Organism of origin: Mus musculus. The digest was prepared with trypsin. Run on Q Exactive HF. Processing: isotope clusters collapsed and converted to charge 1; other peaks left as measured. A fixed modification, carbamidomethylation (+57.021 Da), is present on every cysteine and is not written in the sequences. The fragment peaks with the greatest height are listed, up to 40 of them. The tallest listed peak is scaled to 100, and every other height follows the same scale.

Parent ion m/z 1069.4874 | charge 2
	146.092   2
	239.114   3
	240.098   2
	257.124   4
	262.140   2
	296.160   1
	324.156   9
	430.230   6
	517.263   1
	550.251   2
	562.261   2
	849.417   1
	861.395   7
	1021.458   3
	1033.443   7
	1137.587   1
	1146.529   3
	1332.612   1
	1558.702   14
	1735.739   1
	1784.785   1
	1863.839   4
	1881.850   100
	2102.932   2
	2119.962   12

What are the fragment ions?
* 262.14 = y2 +DK
* 430.23 = y4 +PA
* 517.26 = y5 +S
* 861.40 = y9
* 1033.44 = y11 +GD
* 1146.53 = y12 +I
* 1332.61 = y13 +W
* 1558.70 = y15 +PE
* 1784.79 = y17 +PE
* 1881.85 = y18 +P
* 257.12 = b2 +QQ
* 1863.84 = y18-H2O
* 239.11 = b2-H2O
* 240.10 = b2-NH3
* 562.26 = b5-H2O
* 324.16 = internal-PPE
* 550.25 = internal-PPEPE

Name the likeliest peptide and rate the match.
- QQPPEPEWIGDGEGTSPADK [near certain, 99%]

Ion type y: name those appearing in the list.
y2, y4, y5, y9, y11, y12, y13, y15, y17 and y18.

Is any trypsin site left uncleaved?
Count: 0.

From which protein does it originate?
ATP-binding cassette sub-family F member 1 (Abcf1, Q6P542), residues 7 to 26.

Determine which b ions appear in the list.
b2.